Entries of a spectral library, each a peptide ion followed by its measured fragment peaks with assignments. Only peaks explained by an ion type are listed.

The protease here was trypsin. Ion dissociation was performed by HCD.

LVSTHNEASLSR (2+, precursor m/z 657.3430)
> (110.072 66) (immonium H)
> (112.088 4) (immonium R-17)
> (158.092 7) (y1-17)
> (175.119 20) (y1)
> (185.165 84) (a2)
> (187.107 2) (int. VS)
> (211.118 3) (int. TH-28)
> (213.160 37) (b2)
> (221.105 2) (int. TH-18)
> (239.114 13) (int. TH)
> (244.092 3) (int. NE)
> (245.124 7) (y2-17)
> (252.109 10) (int. HN)
> (262.152 7) (y2)
> (282.181 10) (b3-18)
> (300.190 6) (b3)
> (308.135 4) (int. STH-18)
> (326.145 8) (int. STH)
> (353.157 3) (int. THN)
> (358.208 2) (y3-17)
> (363.142 3) (int. HNE-18)
> (375.234 5) (y3)
> (381.151 2) (int. HNE)
> (383.230 3) (b4-18)
> (402.161 2) (int. NEAS)
> (425.214 2) (int. VSTH)
> (448.223 4) (y8-18(2+))
> (448.716 8) (y8-17(2+))
> (457.228 68) (y8(2+))
> (462.269 12) (y4)
> (470.235 2) (b9(2+))
> (498.749 4) (y9-18(2+))
> (507.752 16) (y9(2+))
> (510.303 7) (a5)
> (520.288 2) (b5-18)
> (538.297 3) (b5)
> (542.264 6) (y10-18(2+))
> (542.758 7) (y10-17(2+))
> (551.268 38) (y10(2+))
> (591.796 3) (y11-18(2+))
> (600.803 12) (y11(2+))
> (644.341 5) (y6-18)
> (648.338 3) (precursor-18(2+))
> (648.835 3) (precursor-17(2+))
> (652.343 4) (b6)
> (662.347 34) (y6)
> (758.379 5) (y7-18)
> (759.365 11) (y7-17)
> (776.390 100) (y7)
> (781.377 2) (b7)
> (896.424 4) (y8-17)
> (913.449 42) (y8)
> (921.436 2) (b9-18)
> (1014.498 16) (y9)
> (1083.527 6) (y10-18)
> (1084.510 5) (y10-17)
> (1101.529 62) (y10)
> (1200.605 4) (y11)
ID confidence: firm

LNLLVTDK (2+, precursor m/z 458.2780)
> (72.081 9) (immonium V)
> (84.081 6) (immonium K-17)
> (86.097 100) (immonium L/I)
> (129.102 7) (y1-18)
> (130.086 4) (y1-17)
> (147.112 11) (y1)
> (173.129 2) (int. VT-28)
> (183.113 13) (int. VT-18)
> (185.165 4) (int. LV-28)
> (199.180 3) (int. LL-28)
> (200.139 6) (a2)
> (201.123 3) (int. VT)
> (211.107 6) (b2-17)
> (213.160 3) (int. LV)
> (227.175 5) (int. LL)
> (228.133 22) (b2)
> (244.130 1) (y2-18)
> (262.139 9) (y2)
> (324.193 2) (b3-17)
> (341.216 6) (b3)
> (363.186 16) (y3)
> (444.247 1) (y4-18)
> (462.255 10) (y4)
> (575.337 5) (y5)
> (688.421 5) (y6)
> (802.463 3) (y7)
ID confidence: firm

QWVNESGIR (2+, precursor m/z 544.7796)
> (84.045 19) (immonium E-18)
> (86.097 51) (immonium L/I)
> (87.056 7) (immonium N)
> (101.071 18) (a1)
> (112.088 6) (immonium R-17)
> (143.118 13) (int. GI-28)
> (158.093 12) (y1-17)
> (159.092 22) (immonium W)
> (171.113 9) (int. GI)
> (175.119 58) (y1)
> (214.119 10) (int. VN)
> (216.099 6) (int. NE-28)
> (226.082 4) (int. NE-18)
> (244.093 8) (int. NE)
> (271.176 5) (y2-17)
> (287.151 36) (a2)
> (297.135 50) (b2-18)
> (315.145 8) (b2)
> (328.200 5) (y3-17)
> (343.163 4) (int. VNE)
> (345.225 15) (y3)
> (396.204 6) (b3-18)
> (415.230 8) (y4-17)
> (432.257 54) (y4)
> (510.248 4) (b4-18)
> (535.773 39) (precursor-18(2+))
> (561.300 29) (y5)
> (657.331 6) (y6-18)
> (658.316 20) (y6-17)
> (675.343 100) (y6)
> (757.390 8) (y7-17)
> (774.412 90) (y7)
> (783.345 6) (b7-18)
> (960.494 10) (y8)
ID confidence: firm